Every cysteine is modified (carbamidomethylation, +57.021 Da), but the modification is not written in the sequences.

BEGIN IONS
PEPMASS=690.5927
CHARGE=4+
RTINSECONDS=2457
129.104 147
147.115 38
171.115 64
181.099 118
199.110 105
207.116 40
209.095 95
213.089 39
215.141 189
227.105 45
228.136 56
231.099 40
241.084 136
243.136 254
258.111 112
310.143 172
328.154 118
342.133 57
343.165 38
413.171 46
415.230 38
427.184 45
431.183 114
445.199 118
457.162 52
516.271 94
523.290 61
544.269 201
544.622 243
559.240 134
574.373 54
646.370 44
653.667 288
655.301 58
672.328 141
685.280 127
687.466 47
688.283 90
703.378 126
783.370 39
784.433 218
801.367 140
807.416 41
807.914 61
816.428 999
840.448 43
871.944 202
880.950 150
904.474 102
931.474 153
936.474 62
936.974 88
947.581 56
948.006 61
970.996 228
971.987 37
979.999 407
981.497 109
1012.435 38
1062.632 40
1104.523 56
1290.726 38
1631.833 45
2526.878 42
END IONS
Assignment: IESDVQEPTEPEDDLDIM[Oxidation]LGNKKK (prob. 99%)
Modifications: oxidation on M18
Chemical formula: C116H191N29O46S
Precursor error: +7.2 ppm
Cleavages seen: 13 of 23
From protein: Eukaryotic translation initiation factor 2 subunit 2 (EIF2S2, P20042)
Protein positions: 103-126
Species: Homo sapiens
Precursor neutral mass: 2758.342 Da
Order not fixed by the main ion series: I1-E2, S3-D4, P11-E12, D14-D16, I17-L19, G20-K23
Fragment matches:
  147.115 y1
  574.373 y5
  947.581 y8
  1290.726 y11
  703.378 y12++
  1631.833 y14
  816.428 y14++
  544.622 y14+++
  880.950 y15++
  931.474 y16++
  979.999 y17++
  653.667 y17+++
  243.136 b2
  445.199 b4
  544.269 b5
  672.328 b6
  801.367 b7
  129.104 y1-H2O
  523.290 y9-NH3++
  784.433 y14-CH4SO++
  807.416 y14-H2O++
  807.914 y14-NH3++
  871.944 y15-H2O++
  948.006 y17-CH4SO++
  970.996 y17-H2O++
  427.184 b4-H2O
  655.301 b6-NH3
  215.141 a2
  516.271 a5
  171.115 LG internal
  181.099 PT-H2O internal
  199.110 PT internal
  209.095 EP-H2O internal
  213.089 TE-H2O internal
  227.105 EP internal
  228.136 VQ internal
  231.099 TE internal
  258.111 QE internal
  310.143 EPT-H2O internal
  328.154 EPT internal
  342.133 PED internal
  343.165 DVQ internal
  431.183 ESDV internal
  457.162 PEDD internal
  685.280 PEDDLD internal

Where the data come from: Species sampled: Homo sapiens. Protease for the digest: trypsin. Precursors were fragmented using HCD.